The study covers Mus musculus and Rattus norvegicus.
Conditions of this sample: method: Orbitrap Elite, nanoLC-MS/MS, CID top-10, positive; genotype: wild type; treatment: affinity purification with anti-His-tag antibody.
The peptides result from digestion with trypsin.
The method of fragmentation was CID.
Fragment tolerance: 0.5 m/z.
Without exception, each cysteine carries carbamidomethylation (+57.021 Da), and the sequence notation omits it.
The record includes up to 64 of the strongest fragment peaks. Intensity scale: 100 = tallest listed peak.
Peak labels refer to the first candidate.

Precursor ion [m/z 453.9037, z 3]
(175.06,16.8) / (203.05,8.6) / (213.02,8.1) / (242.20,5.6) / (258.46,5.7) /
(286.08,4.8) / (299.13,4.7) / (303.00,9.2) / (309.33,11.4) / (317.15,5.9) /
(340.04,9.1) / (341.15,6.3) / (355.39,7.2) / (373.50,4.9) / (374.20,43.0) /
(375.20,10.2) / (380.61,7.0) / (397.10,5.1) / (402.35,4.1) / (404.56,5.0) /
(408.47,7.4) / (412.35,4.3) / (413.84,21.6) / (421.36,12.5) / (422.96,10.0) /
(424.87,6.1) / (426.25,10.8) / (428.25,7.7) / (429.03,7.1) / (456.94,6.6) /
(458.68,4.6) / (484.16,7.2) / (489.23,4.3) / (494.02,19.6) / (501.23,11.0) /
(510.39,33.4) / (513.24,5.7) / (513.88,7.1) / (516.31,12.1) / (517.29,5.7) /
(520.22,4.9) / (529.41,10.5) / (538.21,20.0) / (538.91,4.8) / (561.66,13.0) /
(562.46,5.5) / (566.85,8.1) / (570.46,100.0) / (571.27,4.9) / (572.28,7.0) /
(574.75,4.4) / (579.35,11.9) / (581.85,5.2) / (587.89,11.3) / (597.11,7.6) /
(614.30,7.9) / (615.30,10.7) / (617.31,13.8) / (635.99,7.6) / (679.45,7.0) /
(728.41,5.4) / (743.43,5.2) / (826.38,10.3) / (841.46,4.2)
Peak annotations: 175.06 y1, 203.05 b2, 286.08 y2-NH3, 309.33 y6++, 317.15 b3, 374.20 y3, 375.20 y3 isotope, 413.84 b8-H2O++, 421.36 y8-H2O++, 422.96 b8++, 428.25 y4-NH3, 484.16 b5-NH3, 494.02 b10++, 501.23 b5, 516.31 y5, 517.29 y5 isotope, 529.41 b11++, 570.46 y11-H2O++, 579.35 y11++, 614.30 b6, 617.31 y6, 743.43 b7, 826.38 b8-H2O, 841.46 y8-H2O
Candidates, best first:
#1 AMNLALETAAAQR, 99%
Modified residues: none
Molecular formula: C56H98N18O19S
Mass error: -6.1 ppm
Intensity explained: 55%
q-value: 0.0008
Protein: Disks large-associated protein 2 (Dlgap2, Q8BJ42)
Taxon: Mus musculus
Measured neutral mass: 1358.689 Da